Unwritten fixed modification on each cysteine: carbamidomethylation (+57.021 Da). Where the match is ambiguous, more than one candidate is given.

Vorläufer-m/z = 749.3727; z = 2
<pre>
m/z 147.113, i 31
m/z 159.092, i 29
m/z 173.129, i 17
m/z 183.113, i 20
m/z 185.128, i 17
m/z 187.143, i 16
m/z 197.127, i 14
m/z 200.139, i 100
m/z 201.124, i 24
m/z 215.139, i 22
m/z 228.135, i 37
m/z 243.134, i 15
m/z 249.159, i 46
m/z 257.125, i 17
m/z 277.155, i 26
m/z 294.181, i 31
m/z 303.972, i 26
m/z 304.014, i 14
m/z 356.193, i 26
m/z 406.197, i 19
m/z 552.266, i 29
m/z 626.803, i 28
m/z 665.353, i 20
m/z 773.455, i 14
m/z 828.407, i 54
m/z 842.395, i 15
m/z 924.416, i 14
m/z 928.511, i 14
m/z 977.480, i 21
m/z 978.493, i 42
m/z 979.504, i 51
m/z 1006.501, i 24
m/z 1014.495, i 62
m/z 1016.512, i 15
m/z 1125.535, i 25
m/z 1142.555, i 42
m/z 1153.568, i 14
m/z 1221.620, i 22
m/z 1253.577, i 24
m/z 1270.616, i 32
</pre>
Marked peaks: {"a2": 200.139, "y7": 1014.495, "y6": 828.407, "y8": 1142.555, "b2": 228.135, "y9": 1270.616, "y1": 147.113, "y2": 294.181, "Imm-W": 159.092, "y4": 552.266, "y9-H2O++": 626.803, "y2-NH3": 277.155, "b3": 356.193, "y8-NH3": 1125.535, "y9-NH3": 1253.577, "internal-IE-CO": 215.139, "y5": 665.353, "y3-NH3": 406.197, "internal-QQ": 257.125, "internal-IE": 243.134}
Proposed sequence: NLQQWYIEEFK [99%]
Mods: none; Chemical formula: C71H100N16O20; Calculated monoisotopic mass: 1496.7300 Da; Matched intensity: 60%; Cleavages seen: 8 of 10; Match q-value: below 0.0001; Protein: Sigma intracellular receptor 2 (TMEM97, Q3MHW7); Location: 45-55; Measured neutral mass: 1496.731 Da; Stretches of unproven order: N1-L2

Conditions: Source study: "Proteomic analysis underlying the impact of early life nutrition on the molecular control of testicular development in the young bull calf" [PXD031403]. Organism(s): Bos taurus. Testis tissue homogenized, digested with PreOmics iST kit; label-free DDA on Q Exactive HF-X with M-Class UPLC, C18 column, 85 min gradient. Conditions of this sample: material: testes parenchyma. Protease for the digest: trypsin. The fragments were produced by HCD.